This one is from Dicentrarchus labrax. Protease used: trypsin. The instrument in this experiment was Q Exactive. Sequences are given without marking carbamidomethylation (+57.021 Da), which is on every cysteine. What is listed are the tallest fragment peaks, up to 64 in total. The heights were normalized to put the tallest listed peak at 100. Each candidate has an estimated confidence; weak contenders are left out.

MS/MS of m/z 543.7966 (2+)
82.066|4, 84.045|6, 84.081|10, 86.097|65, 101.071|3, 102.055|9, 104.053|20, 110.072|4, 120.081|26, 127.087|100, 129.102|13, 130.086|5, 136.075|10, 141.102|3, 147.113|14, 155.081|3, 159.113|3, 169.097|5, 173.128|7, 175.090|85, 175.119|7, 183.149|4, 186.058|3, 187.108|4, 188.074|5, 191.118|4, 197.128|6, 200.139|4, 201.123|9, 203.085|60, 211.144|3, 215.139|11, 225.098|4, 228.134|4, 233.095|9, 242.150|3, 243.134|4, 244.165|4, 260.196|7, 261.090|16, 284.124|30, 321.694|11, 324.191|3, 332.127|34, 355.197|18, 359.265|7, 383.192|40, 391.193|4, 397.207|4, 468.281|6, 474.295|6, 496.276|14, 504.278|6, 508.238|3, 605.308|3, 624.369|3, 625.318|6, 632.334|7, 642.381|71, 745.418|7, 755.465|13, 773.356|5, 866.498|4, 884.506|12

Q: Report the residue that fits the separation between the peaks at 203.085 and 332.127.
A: The two peaks differ by 129.042; this matches glutamate (E), residue mass 129.043.

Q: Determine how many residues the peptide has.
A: The peptide is 10 residues long.

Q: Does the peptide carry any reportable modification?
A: No modifications to list.

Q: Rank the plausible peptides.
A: AMELPADVIK - very strong

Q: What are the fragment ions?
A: {"84.045": "E-18 immonium", "84.081": "K-17 immonium", "86.097": "L/I immonium", "102.055": "E immonium", "104.053": "M immonium", "129.102": "y1-18", "130.086": "y1-17", "141.102": "internal PA-28", "147.113": "y1", "169.097": "internal PA", "175.090": "a2", "183.149": "internal LP-28", "203.085": "b2", "211.144": "internal LP", "215.139": "internal EL-28", "233.095": "internal ME-28", "243.134": "internal EL", "260.196": "y2", "261.090": "internal ME", "284.124": "internal PAD", "321.694": "y6(2+)", "332.127": "b3", "359.265": "y3", "383.192": "internal PADV", "397.207": "internal LPAD", "474.295": "y4", "496.276": "internal PADVI", "624.369": "y6-18", "642.381": "y6", "755.465": "y7", "866.498": "y8-18", "884.506": "y8"}

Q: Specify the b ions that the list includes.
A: b2 and b3.

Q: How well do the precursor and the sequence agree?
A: Referenced to the computed m/z of 543.7968, the error is -0.4 ppm.

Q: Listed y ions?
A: y1, y2, y3, y4, y6, y7 and y8.

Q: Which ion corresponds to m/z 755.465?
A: At m/z 755.465 the ion is y7, which denotes the last 7 residues (LPADVIK), charge 1+.